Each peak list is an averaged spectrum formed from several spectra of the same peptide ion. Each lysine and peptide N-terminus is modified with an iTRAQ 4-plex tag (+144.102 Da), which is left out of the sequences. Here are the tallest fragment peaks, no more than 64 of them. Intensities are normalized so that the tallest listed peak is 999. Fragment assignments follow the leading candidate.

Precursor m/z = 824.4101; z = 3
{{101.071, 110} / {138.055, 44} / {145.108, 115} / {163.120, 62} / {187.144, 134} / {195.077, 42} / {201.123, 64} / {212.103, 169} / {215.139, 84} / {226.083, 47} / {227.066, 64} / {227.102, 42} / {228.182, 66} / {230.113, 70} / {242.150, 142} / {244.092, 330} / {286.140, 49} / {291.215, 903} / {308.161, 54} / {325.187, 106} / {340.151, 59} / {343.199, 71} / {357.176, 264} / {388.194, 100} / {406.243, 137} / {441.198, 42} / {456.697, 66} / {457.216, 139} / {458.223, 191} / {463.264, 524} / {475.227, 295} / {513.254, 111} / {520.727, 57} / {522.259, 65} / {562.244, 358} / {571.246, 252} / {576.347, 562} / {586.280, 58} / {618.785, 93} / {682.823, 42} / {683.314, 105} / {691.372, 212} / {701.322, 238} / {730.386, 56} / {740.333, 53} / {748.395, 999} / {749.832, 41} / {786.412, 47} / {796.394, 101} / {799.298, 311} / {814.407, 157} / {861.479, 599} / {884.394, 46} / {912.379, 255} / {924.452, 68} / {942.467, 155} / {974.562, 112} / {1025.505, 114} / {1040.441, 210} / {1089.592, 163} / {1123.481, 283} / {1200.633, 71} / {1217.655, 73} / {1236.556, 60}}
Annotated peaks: 101.071 immonium Q; 145.108 whole tag; 187.144 internal-TL-CO; 212.103 internal-QT-H2O; 215.139 internal-TL; 227.102 internal-PE; 230.113 internal-QT; 242.150 internal-LQ; 244.092 internal-QD; 286.140 internal-LGD; 291.215 y1; 325.187 internal-LQT-H2O; 343.199 internal-LQT; 357.176 internal-LQD; 388.194 b3-H2O; 406.243 y2; 458.223 internal-TLQD; 463.264 y3; 475.227 b4-H3PO4; 576.347 y4; 691.372 y5; 701.322 b6-H3PO4; 730.386 y6-H2O; 748.395 y6; 799.298 b6; 814.407 b7-H3PO4; 861.479 y7; 884.394 a7; 912.379 b7; 942.467 b8-H3PO4; 974.562 y8; 1040.441 b8; 1089.592 y9; 1123.481 b9-H2O; 1200.633 y10-NH3; 1217.655 y10; 1236.556 b10-H2O
Proposed sequence: SSSS(+79.97)PELQTLQDILGDLGDK (low); SSS(+79.97)SPELQTLQDILGDLGDK (very low); SS(+79.97)SSPELQTLQDILGDLGDK (very low)
The peaks do not settle the modification site.
Source protein: Tuberin (Tsc2, Q61037)

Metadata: This one is from Mus musculus. The fragments were produced by HCD.